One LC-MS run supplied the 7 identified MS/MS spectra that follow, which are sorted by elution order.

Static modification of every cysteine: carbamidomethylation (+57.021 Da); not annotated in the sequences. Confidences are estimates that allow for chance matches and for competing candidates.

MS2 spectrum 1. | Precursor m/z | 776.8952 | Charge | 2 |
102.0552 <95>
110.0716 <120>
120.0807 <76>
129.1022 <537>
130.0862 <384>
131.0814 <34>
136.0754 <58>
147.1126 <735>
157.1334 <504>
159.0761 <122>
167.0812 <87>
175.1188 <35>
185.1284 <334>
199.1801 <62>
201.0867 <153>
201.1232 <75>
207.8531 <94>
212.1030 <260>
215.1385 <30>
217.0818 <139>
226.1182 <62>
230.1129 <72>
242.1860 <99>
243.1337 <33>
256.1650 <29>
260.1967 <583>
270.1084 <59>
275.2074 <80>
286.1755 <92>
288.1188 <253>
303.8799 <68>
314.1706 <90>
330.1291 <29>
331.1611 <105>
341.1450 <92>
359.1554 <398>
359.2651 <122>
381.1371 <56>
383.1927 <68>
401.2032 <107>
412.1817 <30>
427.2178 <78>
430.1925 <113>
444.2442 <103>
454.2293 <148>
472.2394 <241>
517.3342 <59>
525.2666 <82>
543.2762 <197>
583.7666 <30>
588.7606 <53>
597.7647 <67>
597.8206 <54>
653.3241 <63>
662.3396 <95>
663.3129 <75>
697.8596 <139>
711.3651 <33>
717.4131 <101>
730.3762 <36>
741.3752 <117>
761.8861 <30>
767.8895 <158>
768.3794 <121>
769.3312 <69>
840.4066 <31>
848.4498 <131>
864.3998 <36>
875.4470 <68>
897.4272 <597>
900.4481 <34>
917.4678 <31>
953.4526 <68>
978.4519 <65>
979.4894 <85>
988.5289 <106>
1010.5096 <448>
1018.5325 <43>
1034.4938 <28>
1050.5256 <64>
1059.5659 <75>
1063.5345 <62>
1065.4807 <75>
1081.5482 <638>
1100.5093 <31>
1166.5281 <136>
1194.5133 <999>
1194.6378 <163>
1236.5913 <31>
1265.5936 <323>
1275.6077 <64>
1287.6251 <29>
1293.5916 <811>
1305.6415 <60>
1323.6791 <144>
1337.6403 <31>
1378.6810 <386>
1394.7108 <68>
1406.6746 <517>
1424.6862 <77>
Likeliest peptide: ASAELALGENSEVLK + a sodium ion in place of a proton (+21.982 Da) (site open)
Reliability: 90%
Competing matches: n/a
Fragment matches: imm. E at 102.06, y1-18 at 129.10, y1-17 at 130.09, a2 at 131.08, y1 at 147.11, LA-28 internal at 157.13, b2 at 159.08, LA internal at 185.13, AE internal at 201.09, b3-18 at 212.10, EL-28 internal at 215.14, SE internal at 217.08, b3 at 230.11, y2-18 at 242.19, EL internal at 243.13, y2 at 260.20, SAE-18 internal at 270.11, SAE internal at 288.12, AEL internal at 314.17, a4 at 331.16, b4-18 at 341.15, b4 at 359.16, y3 at 359.27, SAEL internal at 401.20, NSEV internal at 430.19, a5 at 444.24, b5-18 at 454.23, b5 at 472.24, b6-18 at 525.27, b6 at 543.28, y11^2+ at 597.82, y12^2+ at 662.34, y13^2+ at 697.86, y14^2+ at 741.38, precursor-18^2+ at 767.89, precursor-17^2+ at 768.38, y7 at 840.41, b9 at 864.40, y8 at 897.43, b10 at 978.45, y9 at 1010.51, y10-18 at 1063.53, b11 at 1065.48, y10 at 1081.55, a12 at 1166.53, b12 at 1194.51, y11 at 1194.64, a13 at 1265.59, b13 at 1293.59, y12 at 1323.68, a14 at 1378.68, y13 at 1394.71, b14 at 1406.67

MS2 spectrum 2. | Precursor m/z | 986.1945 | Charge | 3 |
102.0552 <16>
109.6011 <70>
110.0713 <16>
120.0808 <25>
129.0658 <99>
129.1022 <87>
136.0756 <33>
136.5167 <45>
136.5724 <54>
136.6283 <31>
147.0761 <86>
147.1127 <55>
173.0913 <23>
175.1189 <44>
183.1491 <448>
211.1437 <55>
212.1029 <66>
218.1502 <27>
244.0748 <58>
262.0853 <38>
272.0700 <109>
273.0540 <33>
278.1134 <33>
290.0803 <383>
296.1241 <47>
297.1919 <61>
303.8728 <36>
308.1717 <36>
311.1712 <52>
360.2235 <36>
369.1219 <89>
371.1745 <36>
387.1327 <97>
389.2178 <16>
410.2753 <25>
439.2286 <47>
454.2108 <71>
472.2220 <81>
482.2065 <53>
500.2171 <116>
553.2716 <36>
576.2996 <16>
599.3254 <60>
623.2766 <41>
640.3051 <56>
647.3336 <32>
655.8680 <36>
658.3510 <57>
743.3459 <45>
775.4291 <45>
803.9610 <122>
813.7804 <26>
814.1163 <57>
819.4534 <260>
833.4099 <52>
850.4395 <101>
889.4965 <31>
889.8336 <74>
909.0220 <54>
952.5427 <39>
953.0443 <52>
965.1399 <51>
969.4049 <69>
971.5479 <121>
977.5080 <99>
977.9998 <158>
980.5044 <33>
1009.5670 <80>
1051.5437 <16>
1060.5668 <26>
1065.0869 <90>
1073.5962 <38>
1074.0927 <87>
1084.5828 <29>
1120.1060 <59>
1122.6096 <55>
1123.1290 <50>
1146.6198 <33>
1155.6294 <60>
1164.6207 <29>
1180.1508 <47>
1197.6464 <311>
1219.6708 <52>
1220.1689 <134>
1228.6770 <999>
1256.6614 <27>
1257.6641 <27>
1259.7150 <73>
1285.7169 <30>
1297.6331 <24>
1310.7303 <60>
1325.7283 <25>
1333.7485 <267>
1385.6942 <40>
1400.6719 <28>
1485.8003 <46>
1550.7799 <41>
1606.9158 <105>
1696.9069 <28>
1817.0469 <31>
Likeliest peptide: ECPIPNVQNSPIPAKLPEPVKASEAAAK selected as M+1
Reliability: 99%
Competing matches: n/a
Calculated mass: 2954.5535 Da
Stretches of unproven order: E1-C2, P11-I12, P13-K15, P17-E18, P19-V20, S23-E24
Fragment matches: a1 at 102.06, y1-18 at 129.10, y1 at 147.11, PI-28 internal at 183.15, PI internal at 211.14, PN internal at 212.10, y2 at 218.15, a2 at 262.09, b2-18 at 272.07, b2 at 290.08, PAK internal at 297.19, PNV internal at 311.17, y4 at 360.22, b3-18 at 369.12, CPI internal at 371.17, b3 at 387.13, IPAK internal at 410.28, PNVQ internal at 439.23, a4 at 472.22, b4-18 at 482.21, b4 at 500.22, PNVQN internal at 553.27, y6 at 576.30, y12^2+ at 599.33, PNVQNS internal at 640.31, y7 at 647.33, y13^2+ at 655.87, y8 at 775.43, y16^2+ at 803.96, y26^3+ at 889.50, y26^3+ isotope at 889.83, y18^2+ at 909.02, y19^2+ at 952.54, y19^2+ isotope at 953.04, y10 at 971.55, y20^2+ at 1009.57, y21-17^2+ at 1065.09, y21^2+ at 1073.60, y21^2+ isotope at 1074.09, y22^2+ at 1123.13, y23^2+ at 1180.15, y12 at 1197.65, y24-18^2+ at 1219.67, y24-17^2+ at 1220.17, y24^2+ at 1228.68, y13 at 1310.73, y26^2+ at 1333.75, y16 at 1606.92, y18 at 1817.05

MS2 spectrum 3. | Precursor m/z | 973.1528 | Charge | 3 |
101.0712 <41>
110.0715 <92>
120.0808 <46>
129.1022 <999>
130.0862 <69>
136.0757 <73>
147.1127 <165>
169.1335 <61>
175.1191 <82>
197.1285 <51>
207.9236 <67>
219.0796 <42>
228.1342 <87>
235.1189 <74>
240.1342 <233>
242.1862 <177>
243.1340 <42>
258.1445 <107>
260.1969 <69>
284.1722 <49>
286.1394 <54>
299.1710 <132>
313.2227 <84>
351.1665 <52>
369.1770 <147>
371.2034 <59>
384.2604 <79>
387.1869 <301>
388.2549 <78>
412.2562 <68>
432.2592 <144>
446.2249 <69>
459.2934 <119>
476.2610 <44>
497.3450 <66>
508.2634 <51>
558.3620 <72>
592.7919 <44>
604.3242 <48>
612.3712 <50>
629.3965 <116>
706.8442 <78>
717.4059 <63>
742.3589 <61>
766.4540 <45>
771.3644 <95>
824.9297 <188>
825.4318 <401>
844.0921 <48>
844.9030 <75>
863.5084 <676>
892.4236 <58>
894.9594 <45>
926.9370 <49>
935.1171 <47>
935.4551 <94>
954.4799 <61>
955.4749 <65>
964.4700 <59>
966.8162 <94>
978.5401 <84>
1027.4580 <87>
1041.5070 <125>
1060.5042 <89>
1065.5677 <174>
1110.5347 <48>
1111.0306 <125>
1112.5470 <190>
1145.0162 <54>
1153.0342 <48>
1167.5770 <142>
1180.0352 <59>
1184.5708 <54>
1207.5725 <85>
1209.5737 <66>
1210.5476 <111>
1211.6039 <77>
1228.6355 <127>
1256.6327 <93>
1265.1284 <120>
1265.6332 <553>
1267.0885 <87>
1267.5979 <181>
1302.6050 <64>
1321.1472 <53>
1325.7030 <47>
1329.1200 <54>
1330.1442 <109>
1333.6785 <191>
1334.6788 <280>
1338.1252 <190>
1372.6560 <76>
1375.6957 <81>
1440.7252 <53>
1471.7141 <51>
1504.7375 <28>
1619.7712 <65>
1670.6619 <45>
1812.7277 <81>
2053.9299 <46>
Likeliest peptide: LKAALDCSTSHLDEFYSDPHAVAGALK selected as M+1
Reliability: 90%
Competing matches: n/a
Calculated mass: 2915.4124 Da
Stretches of unproven order: C7-S10, G24-A25
Fragment matches: imm. H at 110.07, imm. F at 120.08, y1-18 at 129.10, y1-17 at 130.09, imm. Y at 136.08, y1 at 147.11, VAG internal at 228.13, b2 at 242.19, y2 at 260.20, AVAG internal at 299.17, b3 at 313.22, b4 at 384.26, y4 at 388.25, y9^2+ at 432.26, y5 at 459.29, PHAVA internal at 476.26, b5 at 497.35, y6 at 558.36, b11^2+ at 592.79, b6 at 612.37, y7 at 629.40, b13^2+ at 706.84, y8 at 766.45, b14^2+ at 771.36, b15^2+ at 844.90, y9 at 863.51, y25^3+ at 892.42, y17-17^2+ at 926.94, y26^3+ at 935.12, y17^2+ at 935.46, precursor-18^3+ at 966.82, y10 at 978.54, b18^2+ at 1027.46, y11 at 1065.57, y21^2+ at 1153.03, b21^2+ at 1180.04, b11 at 1184.57, y22^2+ at 1210.55, y12-17 at 1211.60, y12 at 1228.64, y23^2+ at 1267.09, y23^2+ isotope at 1267.60, y24^2+ at 1302.61, b25^2+ at 1329.12, y25^2+ at 1338.13, y13 at 1375.70, y14 at 1504.74, y15 at 1619.77, b18 at 2053.93

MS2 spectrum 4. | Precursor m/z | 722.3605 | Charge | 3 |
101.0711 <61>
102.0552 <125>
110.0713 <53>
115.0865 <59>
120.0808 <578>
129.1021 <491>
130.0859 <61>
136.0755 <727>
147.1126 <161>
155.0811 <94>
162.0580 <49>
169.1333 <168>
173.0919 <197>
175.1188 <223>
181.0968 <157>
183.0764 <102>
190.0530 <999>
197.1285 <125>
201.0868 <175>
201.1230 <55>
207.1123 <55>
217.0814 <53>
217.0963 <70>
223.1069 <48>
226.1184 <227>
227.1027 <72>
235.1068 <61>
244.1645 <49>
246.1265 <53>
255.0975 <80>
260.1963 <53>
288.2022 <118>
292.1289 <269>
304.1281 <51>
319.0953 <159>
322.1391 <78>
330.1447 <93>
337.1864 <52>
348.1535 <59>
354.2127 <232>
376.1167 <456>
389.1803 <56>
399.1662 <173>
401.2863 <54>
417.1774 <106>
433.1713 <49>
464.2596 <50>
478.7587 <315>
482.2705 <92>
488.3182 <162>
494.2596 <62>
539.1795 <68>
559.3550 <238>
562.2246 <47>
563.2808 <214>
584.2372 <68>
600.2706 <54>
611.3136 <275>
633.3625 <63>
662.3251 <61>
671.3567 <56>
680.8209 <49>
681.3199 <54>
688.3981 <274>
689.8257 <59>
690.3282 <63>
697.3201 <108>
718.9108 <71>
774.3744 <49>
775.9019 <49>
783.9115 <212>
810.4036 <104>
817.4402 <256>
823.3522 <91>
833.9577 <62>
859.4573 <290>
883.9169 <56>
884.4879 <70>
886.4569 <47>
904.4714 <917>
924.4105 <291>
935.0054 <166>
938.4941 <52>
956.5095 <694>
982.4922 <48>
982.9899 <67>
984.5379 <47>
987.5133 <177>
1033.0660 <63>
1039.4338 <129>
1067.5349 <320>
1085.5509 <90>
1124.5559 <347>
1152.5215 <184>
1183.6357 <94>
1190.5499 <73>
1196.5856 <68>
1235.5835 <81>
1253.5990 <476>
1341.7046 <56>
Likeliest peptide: EAFSYPQKQEPPEMELLK selected as M+1
Reliability: 99%
Competing matches: n/a
Calculated mass: 2163.0558 Da
Stretches of unproven order: E1-A2, S4-Y5, P6-Q7, K8-Q9, P12-E13, M14-L16
Fragment matches: imm. Q at 101.07, a1 at 102.06, imm. F at 120.08, y1-18 at 129.10, y1-17 at 130.09, imm. Y at 136.08, y1 at 147.11, a2 at 173.09, b2-18 at 183.08, b2 at 201.09, y2 at 260.20, b3-18 at 330.14, b3 at 348.15, PQK internal at 354.21, YPQ internal at 389.18, b4-18 at 417.18, y8^2+ at 478.76, PQKQ internal at 482.27, PPEME internal at 584.24, PEMEL internal at 600.27, PQKQE internal at 611.31, y5 at 633.36, y11^2+ at 671.36, PPEMEL internal at 697.32, y13^2+ at 783.91, b7 at 823.35, y7 at 859.46, y8-18 at 938.49, y8 at 956.51, y16^2+ at 982.49, y16^2+ isotope at 982.99, y9-18 at 1067.53, y9 at 1085.55, b10-18 at 1190.55, y10-17 at 1196.59, y11 at 1341.70

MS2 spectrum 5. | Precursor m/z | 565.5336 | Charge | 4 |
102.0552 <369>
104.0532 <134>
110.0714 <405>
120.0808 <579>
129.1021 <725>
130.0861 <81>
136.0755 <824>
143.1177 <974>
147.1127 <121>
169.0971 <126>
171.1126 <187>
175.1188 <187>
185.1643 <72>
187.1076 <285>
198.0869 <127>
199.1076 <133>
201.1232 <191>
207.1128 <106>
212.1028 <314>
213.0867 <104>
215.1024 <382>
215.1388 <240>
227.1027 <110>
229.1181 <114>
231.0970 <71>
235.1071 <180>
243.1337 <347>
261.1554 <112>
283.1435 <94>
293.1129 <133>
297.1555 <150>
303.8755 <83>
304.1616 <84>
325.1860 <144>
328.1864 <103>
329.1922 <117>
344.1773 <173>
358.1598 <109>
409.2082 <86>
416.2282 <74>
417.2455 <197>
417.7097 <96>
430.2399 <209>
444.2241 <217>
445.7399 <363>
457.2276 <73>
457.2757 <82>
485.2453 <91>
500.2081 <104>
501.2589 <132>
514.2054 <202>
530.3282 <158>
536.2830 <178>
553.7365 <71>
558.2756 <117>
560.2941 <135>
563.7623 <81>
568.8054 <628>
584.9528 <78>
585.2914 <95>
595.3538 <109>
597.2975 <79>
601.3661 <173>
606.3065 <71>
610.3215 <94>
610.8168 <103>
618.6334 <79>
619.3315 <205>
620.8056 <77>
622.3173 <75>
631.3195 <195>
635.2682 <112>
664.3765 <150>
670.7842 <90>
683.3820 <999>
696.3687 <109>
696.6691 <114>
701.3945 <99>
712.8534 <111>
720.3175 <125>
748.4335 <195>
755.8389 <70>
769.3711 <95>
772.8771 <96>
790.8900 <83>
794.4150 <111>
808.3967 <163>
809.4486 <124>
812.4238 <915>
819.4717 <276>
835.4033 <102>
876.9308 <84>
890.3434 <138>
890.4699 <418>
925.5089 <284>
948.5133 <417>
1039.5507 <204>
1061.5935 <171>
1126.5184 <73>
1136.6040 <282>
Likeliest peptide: GLYATHACGEHLEAFALLER selected as M+1
Reliability: 99%
Competing matches: n/a
Calculated mass: 2257.0950 Da
Stretches of unproven order: G1-L2, Y3-A4, C8-H11
Fragment matches: imm. E at 102.06, imm. H at 110.07, imm. F at 120.08, imm. Y at 136.08, a2 at 143.12, b2 at 171.11, y1 at 175.12, y2 at 304.16, y3 at 417.25, y4 at 530.33, y15^3+ at 584.95, y15^3+ isotope at 585.29, y5 at 601.37, y16^3+ at 618.63, y18^3+ at 696.67, b13^2+ at 720.32, y6 at 748.43, b14^2+ at 755.84, y13^2+ at 772.88, y14^2+ at 808.40, y7 at 819.47, y15^2+ at 876.93, y8 at 948.51, y9 at 1061.59

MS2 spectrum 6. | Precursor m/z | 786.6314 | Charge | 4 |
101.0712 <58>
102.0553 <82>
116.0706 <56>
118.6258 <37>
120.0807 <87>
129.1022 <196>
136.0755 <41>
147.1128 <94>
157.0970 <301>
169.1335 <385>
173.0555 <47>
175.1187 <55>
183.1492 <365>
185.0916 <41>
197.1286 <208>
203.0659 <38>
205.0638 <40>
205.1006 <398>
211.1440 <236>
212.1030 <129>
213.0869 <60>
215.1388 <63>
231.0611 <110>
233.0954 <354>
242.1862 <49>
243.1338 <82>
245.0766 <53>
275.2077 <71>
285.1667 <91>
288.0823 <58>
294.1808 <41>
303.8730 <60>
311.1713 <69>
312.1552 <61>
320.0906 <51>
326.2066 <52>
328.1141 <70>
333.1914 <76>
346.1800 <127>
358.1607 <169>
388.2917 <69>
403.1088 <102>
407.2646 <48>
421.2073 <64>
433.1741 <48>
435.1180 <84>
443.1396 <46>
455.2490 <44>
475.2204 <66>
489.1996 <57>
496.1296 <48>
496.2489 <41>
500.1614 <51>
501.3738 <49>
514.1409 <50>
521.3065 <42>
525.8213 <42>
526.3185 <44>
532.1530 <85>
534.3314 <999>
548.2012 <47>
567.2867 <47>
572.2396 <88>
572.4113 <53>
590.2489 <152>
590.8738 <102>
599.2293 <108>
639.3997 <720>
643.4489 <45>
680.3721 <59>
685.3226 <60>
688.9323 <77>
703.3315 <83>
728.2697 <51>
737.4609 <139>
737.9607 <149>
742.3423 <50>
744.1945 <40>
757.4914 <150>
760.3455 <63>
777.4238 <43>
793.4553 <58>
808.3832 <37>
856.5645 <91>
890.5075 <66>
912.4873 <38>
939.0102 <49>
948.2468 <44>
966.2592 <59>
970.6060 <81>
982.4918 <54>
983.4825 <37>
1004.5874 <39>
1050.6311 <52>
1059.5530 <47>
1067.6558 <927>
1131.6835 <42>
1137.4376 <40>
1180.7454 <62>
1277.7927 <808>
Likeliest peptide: TMLEDLGM[+15.9949]DDEGDDDPVPLPNVNAAILKK selected as M+2
Reliability: 99%
Competing matches: n/a
Calculated mass: 3140.4893 Da
Stretches of unproven order: T1-M2, G7-D10, E11-D15
Fragment matches: imm. E at 102.06, y1-18 at 129.10, y1 at 147.11, PV-28 internal at 169.13, GD internal at 173.06, PL-28 internal at 183.15, DP-28 internal at 185.09, PV internal at 197.13, DD-28 internal at 203.07, GM[+15.9949] internal at 205.06, a2 at 205.10, PL internal at 211.14, PN internal at 212.10, DP internal at 213.09, LE-28 internal at 215.14, DD internal at 231.06, b2 at 233.10, LK internal at 242.19, LE internal at 243.13, ED internal at 245.08, y2 at 275.21, GDD internal at 288.08, PVP internal at 294.18, PNV internal at 311.17, DPV internal at 312.16, GM[+15.9949]D internal at 320.09, DDP internal at 328.11, b3 at 346.18, LED internal at 358.16, y3 at 388.29, GDDD internal at 403.11, PVPL internal at 407.26, DLGM[+15.9949] internal at 433.17, GM[+15.9949]DD internal at 435.12, DDDP internal at 443.14, b4 at 475.22, MLED internal at 489.20, PNVNA internal at 496.25, y4 at 501.37, PLPNV internal at 521.31, y10-17^2+ at 525.82, y10-17^2+ isotope at 526.32, y10^2+ at 534.33, PNVNAA internal at 567.29, b5-18 at 572.24, y5 at 572.41, b5 at 590.25, y11^2+ at 590.87, y12^2+ at 639.40, y6 at 643.45, b6-18 at 685.32, y13^2+ at 688.93, b6 at 703.33, y14^2+ at 737.46, y14^2+ isotope at 737.96, b7-18 at 742.34, y7 at 757.49, y8 at 856.56, y9 at 970.61, y10-17 at 1050.63, y10 at 1067.66, b10 at 1137.44, y11 at 1180.75, y12 at 1277.79

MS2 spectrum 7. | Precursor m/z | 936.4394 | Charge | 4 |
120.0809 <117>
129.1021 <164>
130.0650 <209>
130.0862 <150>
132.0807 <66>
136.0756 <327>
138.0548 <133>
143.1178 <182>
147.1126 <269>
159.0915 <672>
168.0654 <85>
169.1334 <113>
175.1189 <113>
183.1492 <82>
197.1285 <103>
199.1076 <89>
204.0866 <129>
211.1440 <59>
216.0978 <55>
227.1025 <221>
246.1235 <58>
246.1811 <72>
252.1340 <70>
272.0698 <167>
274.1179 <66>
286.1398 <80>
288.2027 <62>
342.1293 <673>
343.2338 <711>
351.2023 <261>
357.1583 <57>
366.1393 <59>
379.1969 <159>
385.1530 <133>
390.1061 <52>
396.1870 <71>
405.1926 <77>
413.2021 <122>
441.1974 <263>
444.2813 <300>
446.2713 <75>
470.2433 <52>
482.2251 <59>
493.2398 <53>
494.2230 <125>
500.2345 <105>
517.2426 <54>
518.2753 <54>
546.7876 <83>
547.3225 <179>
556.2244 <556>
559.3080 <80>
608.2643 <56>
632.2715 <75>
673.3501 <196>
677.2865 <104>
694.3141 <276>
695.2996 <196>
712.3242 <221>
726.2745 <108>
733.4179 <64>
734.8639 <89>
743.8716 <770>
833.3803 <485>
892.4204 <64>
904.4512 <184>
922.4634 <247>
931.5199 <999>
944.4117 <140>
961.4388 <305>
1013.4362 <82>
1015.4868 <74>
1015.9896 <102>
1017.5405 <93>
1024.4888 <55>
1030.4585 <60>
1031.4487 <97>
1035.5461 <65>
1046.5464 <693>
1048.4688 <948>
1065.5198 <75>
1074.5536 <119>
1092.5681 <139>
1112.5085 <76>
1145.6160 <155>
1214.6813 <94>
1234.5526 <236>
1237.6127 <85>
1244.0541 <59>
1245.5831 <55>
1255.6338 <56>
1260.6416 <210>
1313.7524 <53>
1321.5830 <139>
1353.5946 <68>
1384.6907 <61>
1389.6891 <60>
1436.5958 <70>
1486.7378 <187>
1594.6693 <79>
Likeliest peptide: QPAVDGGSPILGYFIDKCEVGTDSWSQCNDTPVK selected as M+2
Reliability: 99%
Competing matches: n/a
Calculated mass: 3739.7134 Da
Stretches of unproven order: Q1-S8, P9-I10, F14-E19, G21-D23
Fragment matches: imm. F at 120.08, y1-18 at 129.10, y1-17 at 130.09, imm. Y at 136.08, y1 at 147.11, imm. W at 159.09, PV-28 internal at 169.13, PI-28 internal at 183.15, PV internal at 197.13, TP internal at 199.11, PI internal at 211.14, SQ internal at 216.10, SW-28 internal at 246.12, y2 at 246.18, SW internal at 274.12, AVD internal at 286.14, y3 at 343.23, b4-17 at 379.20, CND internal at 390.11, DTPV internal at 413.20, y4 at 444.28, b5-18 at 493.24, b5-17 at 494.22, IDKC internal at 517.24, y5 at 559.31, b7-17 at 608.26, y6 at 673.35, b8-18 at 694.31, b8-17 at 695.30, b8 at 712.32, y7 at 833.38, b10-18 at 904.45, b10 at 922.46, y8-17 at 944.41, y8 at 961.44, b19-18^2+ at 1015.49, b19-18^2+ isotope at 1015.99, b11-18 at 1017.54, b19^2+ at 1024.49, y9-18 at 1030.46, y9-17 at 1031.45, b11 at 1035.55, y9 at 1048.47, b20-17^2+ at 1065.52, b12-18 at 1074.55, b12 at 1092.57, y10 at 1234.55, b13-18 at 1237.61, b24-17^2+ at 1245.58, b13 at 1255.63, y11 at 1321.58, y23^2+ at 1353.59, b14-18 at 1384.69, y14 at 1594.67

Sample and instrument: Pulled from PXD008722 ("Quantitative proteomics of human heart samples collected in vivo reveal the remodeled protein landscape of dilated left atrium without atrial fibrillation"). The sample was sourced from Homo sapiens. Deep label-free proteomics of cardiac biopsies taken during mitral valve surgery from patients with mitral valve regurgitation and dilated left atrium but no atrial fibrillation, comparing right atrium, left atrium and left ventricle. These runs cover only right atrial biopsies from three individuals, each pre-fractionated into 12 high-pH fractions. Sample conditions: material: right atrium biopsy; clinical group: mitral valve regurgitation; fraction: 10. The proteins were cleaved with trypsin. Instrument and fragmentation method: Q Exactive, HCD.